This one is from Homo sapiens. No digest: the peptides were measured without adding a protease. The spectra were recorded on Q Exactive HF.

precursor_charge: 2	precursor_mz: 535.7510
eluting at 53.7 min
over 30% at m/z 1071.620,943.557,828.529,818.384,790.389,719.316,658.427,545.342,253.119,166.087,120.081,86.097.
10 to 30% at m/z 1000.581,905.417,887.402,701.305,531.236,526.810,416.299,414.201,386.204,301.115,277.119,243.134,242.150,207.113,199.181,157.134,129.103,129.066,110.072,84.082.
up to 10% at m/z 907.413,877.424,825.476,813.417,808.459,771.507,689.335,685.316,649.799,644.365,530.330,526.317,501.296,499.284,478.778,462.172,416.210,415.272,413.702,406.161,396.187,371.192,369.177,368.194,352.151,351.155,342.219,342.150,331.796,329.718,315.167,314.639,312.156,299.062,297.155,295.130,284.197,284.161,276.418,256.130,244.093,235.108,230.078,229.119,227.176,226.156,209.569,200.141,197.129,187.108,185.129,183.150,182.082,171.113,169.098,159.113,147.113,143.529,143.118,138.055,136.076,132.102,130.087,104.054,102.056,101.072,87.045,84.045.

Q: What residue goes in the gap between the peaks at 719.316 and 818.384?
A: With a residue mass of 99.068, valine (V) matches the gap of 99.068.

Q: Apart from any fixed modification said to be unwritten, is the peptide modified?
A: None to report.

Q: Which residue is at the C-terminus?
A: F, phenylalanine.

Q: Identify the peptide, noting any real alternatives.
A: RMQDTSVSF
Confidence: high, 98%
Other candidates: none

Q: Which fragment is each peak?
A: 84.045 Q-17 immonium; 101.072 Q immonium; 104.054 M immonium; 120.081 F immonium; 166.087 y1; 235.108 y2-18; 253.119 y2; 351.155 b6-18(2+); 416.210 b3; 531.236 b4; 701.305 b6-18; 719.316 b6; 790.389 a7; 818.384 b7; 877.424 a8; 887.402 b8-18; 905.417 b8

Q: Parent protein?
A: Mitochondrial import receptor subunit TOM40 homolog (TOMM40, O96008), residues 293 to 301.